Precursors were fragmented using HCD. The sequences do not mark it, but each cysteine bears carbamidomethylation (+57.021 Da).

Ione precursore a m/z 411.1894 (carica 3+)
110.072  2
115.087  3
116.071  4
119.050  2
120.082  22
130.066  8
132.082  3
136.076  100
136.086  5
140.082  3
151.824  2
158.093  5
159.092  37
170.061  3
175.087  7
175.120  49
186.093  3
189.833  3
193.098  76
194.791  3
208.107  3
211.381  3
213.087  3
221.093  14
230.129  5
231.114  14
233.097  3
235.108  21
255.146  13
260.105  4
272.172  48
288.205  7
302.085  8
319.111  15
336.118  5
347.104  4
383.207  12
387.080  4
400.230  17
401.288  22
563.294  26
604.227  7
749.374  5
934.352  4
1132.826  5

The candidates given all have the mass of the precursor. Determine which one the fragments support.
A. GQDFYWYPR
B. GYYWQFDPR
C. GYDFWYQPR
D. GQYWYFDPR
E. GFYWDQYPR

Answer: C, GYDFWYQPR.

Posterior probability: 0.99
Peak labels: {"imm(F)": 120.082, "imm(Y)": 136.076, "y1-NH3": 158.093, "imm(W)": 159.092, "y1": 175.120, "a2": 193.098, "b2": 221.093, "y2-NH3": 255.146, "y2": 272.172, "b3": 336.118, "y3-NH3": 383.207, "y3": 400.230, "y4": 563.294, "y5": 749.374}